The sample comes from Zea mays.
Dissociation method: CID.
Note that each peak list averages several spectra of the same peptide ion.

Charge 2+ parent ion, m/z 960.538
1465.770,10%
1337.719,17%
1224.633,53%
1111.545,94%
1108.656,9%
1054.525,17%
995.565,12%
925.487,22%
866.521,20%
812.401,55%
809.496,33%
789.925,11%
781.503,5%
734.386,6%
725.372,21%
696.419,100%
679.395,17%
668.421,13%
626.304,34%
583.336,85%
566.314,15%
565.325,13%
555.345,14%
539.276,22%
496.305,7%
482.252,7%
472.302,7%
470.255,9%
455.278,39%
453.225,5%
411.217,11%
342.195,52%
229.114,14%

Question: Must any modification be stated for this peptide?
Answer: No, none.

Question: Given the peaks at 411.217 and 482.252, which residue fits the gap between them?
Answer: Gap of 71.035 observed, consistent with residue mass 71.037 for alanine (A).

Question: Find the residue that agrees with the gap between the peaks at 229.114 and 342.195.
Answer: For a gap of 113.081, the match is leucine or isoleucine (L/I), with residue mass 113.084.

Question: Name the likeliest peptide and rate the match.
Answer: DLILQIIGEISVSGATYK 0.99

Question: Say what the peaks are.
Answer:
696.419 → b6
1111.545 → y11
583.336 → b5
812.401 → y8
1224.633 → y12
342.195 → b3
455.278 → b4
626.304 → y6
809.496 → b7
539.276 → y5
925.487 → y9
725.372 → y7
866.521 → b8
1054.525 → y10
679.395 → b6-17
1337.719 → y13
566.314 → b5-17
229.114 → b2
555.345 → a5
565.325 → b5-18
668.421 → a6
995.565 → b9
789.925 → y15^2+
411.217 → y3
1465.770 → y14
1108.656 → b10
482.252 → y4
781.503 → a7

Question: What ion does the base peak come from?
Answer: That peak, m/z 696.419, is b6: the first 6 residues (DLILQI), charge 1+.

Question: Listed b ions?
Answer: b2, b3, b4, b5, b6, b7, b8, b9 and b10.

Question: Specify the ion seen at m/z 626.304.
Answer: Peak m/z 626.304 -> y6: the last 6 residues (SGATYK), charge 1+.